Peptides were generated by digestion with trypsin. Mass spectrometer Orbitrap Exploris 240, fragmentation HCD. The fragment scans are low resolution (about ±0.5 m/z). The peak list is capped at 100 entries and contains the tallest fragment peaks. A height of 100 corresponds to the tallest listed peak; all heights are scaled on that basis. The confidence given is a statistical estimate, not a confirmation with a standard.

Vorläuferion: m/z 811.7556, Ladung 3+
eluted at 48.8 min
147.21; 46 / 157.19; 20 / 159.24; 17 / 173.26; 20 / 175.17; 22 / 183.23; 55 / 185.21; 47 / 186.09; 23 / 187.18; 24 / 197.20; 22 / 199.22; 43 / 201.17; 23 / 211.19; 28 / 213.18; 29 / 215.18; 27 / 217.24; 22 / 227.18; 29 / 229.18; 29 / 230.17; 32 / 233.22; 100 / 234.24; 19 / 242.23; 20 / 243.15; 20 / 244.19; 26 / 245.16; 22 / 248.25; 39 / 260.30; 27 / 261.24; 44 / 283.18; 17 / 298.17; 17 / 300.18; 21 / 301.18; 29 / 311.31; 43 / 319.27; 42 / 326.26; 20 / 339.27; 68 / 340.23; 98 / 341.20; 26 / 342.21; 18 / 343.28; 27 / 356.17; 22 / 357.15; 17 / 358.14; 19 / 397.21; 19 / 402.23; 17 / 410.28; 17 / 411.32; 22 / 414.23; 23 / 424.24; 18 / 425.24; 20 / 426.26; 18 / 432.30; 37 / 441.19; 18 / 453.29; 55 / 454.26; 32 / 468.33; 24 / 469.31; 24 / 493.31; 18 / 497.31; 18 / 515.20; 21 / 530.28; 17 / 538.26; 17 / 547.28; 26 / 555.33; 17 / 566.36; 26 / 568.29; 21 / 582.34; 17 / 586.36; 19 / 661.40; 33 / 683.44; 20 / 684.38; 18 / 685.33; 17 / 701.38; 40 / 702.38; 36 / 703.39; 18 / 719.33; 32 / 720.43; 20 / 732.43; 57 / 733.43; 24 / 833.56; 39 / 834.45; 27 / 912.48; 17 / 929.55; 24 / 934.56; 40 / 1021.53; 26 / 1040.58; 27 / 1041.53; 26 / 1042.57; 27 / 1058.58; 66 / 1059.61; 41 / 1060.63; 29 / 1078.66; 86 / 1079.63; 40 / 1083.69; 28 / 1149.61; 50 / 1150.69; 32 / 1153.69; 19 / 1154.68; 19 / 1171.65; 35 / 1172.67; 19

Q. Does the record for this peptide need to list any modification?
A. None to report.

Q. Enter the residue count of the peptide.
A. 24 residues.

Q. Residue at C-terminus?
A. K = lysine.

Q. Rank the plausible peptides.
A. FIGENGTPLEIIAGSTTANDLATK (confidence 0.99)

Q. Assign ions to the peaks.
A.
| m/z | ion |
|---|---|
| 147.21 | y1 |
| 233.22 | a2 |
| 248.25 | y2 |
| 261.24 | b2 |
| 319.27 | y3 |
| 432.30 | y4 |
| 547.28 | y5 |
| 661.40 | y6 |
| 701.38 | b7-H2O |
| 719.33 | b7 |
| 732.43 | y7 |
| 733.43 | y7 13C |
| 833.56 | y8 |
| 912.48 | b9-NH3 |
| 929.55 | b9 |
| 934.56 | y9 |
| 1021.53 | y10 |
| 1040.58 | b10-H2O |
| 1058.58 | b10 or y21²⁺ |
| 1078.66 | y11 |
| 1079.63 | y11 13C |
| 1149.61 | y12 |
| 1150.69 | y12 13C |
| 1153.69 | b11-H2O |
| 1171.65 | b11 |
| 1172.67 | b11 13C |

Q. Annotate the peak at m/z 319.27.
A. m/z 319.27 is labelled y3, which refers to the last 3 residues (ATK), charge 1+.